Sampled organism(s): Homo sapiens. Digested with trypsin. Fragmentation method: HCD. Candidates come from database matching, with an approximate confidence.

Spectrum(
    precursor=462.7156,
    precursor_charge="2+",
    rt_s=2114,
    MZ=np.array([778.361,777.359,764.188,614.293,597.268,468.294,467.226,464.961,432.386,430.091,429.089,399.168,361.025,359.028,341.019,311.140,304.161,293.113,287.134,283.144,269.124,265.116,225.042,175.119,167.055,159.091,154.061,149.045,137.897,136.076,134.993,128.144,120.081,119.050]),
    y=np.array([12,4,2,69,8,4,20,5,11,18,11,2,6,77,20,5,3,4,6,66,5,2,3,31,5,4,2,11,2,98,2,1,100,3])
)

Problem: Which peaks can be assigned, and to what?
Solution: 175.119 = y1, 304.161 = y2, 467.226 = y3, 614.293 = y4, 777.359 = y5, 311.140 = b2, 287.134 = y2-17, 597.268 = y4-17, 283.144 = a2, 265.116 = int YE-28, 293.113 = int YE, 120.081 = Imm-F, 136.076 = Imm-Y

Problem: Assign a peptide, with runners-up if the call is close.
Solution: FYFYER [99%]

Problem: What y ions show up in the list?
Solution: y1, y2, y3, y4 and y5.

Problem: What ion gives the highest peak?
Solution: The ion at m/z 120.081 is Imm-F, corresponding to the immonium ion of phenylalanine.